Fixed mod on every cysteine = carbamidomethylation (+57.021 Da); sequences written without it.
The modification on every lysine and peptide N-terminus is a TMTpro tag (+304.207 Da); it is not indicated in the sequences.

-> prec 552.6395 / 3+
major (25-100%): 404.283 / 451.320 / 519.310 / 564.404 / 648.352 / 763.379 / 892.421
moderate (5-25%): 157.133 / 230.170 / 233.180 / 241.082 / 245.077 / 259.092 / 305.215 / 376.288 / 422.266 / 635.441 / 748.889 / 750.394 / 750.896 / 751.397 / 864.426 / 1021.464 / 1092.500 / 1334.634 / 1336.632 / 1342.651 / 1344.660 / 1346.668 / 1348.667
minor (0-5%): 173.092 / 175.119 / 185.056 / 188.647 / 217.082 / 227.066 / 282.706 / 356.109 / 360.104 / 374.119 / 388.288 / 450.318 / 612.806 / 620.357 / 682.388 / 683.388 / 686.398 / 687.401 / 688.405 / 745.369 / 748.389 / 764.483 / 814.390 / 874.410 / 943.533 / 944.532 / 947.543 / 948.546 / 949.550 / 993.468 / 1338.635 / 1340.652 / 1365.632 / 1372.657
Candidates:
  VDEDEEALK | very high
Mods: only the fixed ones
Elemental formula: C59[13C]14H120N12[15N]4O26
Calculated mass: 1654.8911 Da
Mass error: +3.4 ppm
From protein: Charged multivesicular body protein 4a (CHMP4A, Q9BY43)
Protein positions: 207-215
Precursor neutral mass: 1654.897 Da
Peaks accounted for: y1+ (451.320); y2+ (564.404); y2++ (282.706); y3+ (635.441); y4+ (764.483); b1+ (404.283); b2+ (519.310); b3+ (648.352); b4+ (763.379); b5+ (892.421); b6+ (1021.464); b7+ (1092.500); b4-H2O+ (745.369); b5-H2O+ (874.410); a1+ (376.288); a3+ (620.357); a5+ (864.426); a6+ (993.468); int(DE-CO) (217.082); int(DE-H2O) (227.066); int(EE-H2O) (241.082); int(DE) (245.077); int(EE) (259.092); int(EDE-H2O) (356.109); int(DED) (360.104); int(EDE) (374.119); tag ion (305.215)

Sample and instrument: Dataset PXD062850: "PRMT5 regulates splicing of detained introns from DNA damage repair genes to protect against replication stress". The analysed material came from Homo sapiens. Conditions of this sample: material: Merkel cell carcinoma cells. The peptides result from digestion with trypsin. The peptide ions were fragmented by HCD; the mass spectrometer was Orbitrap Eclipse.